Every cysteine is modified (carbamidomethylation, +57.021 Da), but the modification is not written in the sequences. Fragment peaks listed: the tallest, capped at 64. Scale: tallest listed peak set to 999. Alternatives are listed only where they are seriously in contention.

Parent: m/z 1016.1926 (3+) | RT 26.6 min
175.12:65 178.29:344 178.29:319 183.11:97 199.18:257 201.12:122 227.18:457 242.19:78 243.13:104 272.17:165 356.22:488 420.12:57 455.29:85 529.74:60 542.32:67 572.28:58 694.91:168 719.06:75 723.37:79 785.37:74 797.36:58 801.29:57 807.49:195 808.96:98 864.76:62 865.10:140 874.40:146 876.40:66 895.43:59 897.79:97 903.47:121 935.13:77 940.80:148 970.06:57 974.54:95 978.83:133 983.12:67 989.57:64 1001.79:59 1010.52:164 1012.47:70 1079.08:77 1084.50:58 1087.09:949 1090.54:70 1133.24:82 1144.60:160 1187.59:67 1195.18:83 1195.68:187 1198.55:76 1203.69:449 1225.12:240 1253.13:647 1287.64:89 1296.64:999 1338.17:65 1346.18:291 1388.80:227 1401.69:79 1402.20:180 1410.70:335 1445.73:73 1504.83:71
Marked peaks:
mz,ion
175.12,y1 +R
807.49,y7
1203.69,y11
1388.80,y13 +GK
694.91,y13(2+)
808.96,y15(2+) +LD
974.54,y18(2+) +TTE
1087.09,y20(2+) +PQ
1144.60,y21(2+) +D
1253.13,y23(2+) +GC
1296.64,y24(2+) +S
1346.18,y25(2+) +V
897.79,y25(3+)
1410.70,y26(2+) +E
940.80,y26(3+)
227.18,b2 +IL
356.22,b3 +E
455.29,b4 +V
542.32,b5 +S
874.40,b8 +GCD
1287.64,y24-H2O(2+)
1401.69,y26-H2O(2+)
1402.20,y26-NH3(2+)
199.18,a2
1010.52,p-NH3(3+)
243.13,int. LE
420.12,int. SGCD
Likeliest peptide: ILEVSGCDPQTTELDGKPLADHLLAPTR
Probability correct: 90%
Mods: only the fixed ones
Elemental formula: C131H216N36O45S
Monoisotopic mass: 3045.5441 Da
Explained intensity: 66%
From protein: Phosphoribosylformylglycinamidine cyclo-ligase (purM, Q8XAC5)
Taxon: Escherichia coli

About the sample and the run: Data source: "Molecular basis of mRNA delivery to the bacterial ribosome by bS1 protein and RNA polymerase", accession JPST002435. This one is from Escherichia coli. Sample details: fraction: peptide SEC fraction 6. The protease used was trypsin. Precursors were fragmented using HCD; instrument: Orbitrap Fusion Lumos.